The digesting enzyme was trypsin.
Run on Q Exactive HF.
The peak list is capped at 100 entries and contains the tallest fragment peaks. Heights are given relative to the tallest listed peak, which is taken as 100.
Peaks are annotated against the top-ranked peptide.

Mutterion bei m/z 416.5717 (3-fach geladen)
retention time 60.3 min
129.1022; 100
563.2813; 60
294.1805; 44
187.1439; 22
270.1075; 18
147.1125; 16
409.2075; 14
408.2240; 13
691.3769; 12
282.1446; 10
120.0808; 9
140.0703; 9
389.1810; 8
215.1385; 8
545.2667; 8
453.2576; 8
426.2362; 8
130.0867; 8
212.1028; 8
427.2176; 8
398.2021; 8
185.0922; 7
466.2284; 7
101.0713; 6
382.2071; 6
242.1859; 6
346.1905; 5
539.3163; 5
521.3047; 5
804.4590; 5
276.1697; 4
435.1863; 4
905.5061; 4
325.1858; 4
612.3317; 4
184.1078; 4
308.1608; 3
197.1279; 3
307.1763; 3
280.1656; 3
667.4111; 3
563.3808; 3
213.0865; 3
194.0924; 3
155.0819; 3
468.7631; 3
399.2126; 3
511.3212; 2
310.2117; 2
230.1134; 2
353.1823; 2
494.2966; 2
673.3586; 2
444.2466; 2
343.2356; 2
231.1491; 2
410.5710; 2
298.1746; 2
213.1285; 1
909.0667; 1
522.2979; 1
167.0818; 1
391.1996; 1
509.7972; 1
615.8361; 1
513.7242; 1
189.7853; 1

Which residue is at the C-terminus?
Residue: lysine (K).

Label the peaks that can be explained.
101.0713 is a(1), 120.0808 is F immonium, 129.1022 is y(1)-H2O, 130.0867 is y(1)-NH3, 147.1125 is y(1), 155.0819 is internal PG, 187.1439 is internal TL-CO, 197.1279 is internal TL-H2O, 212.1028 is b(2)-H2O, 213.0865 is b(2)-NH3, 215.1385 is internal TL, 230.1134 is b(2), 242.1859 is internal LK, 270.1075 is internal PGD, 276.1697 is y(2)-H2O, 282.1446 is y(5)^2, 294.1805 is y(2), 325.1858 is b(3)-H2O, 343.2356 is internal TLK, 346.1905 is y(6)^2, 391.1996 is y(3)-H2O, 398.2021 is internal KPGD, 409.2075 is y(3), 410.5710 is precursor-H2O^3, 426.2362 is b(4)-H2O, 427.2176 is b(4)-NH3, 444.2466 is b(4), 453.2576 is y(8)^2, 466.2284 is y(4), 468.7631 is b(9)-H2O^2, 509.7972 is y(9)^2, 539.3163 is b(5)-H2O, 545.2667 is y(5)-H2O, 563.2813 is y(5), 667.4111 is b(6)-H2O, 673.3586 is y(6)-H2O, 691.3769 is y(6), 804.4590 is y(7), 905.5061 is y(8)

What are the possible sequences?
QTLTLKPGDFK 99%

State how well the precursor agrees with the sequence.
The computed m/z is 416.5713; the error is therefore +0.9 ppm.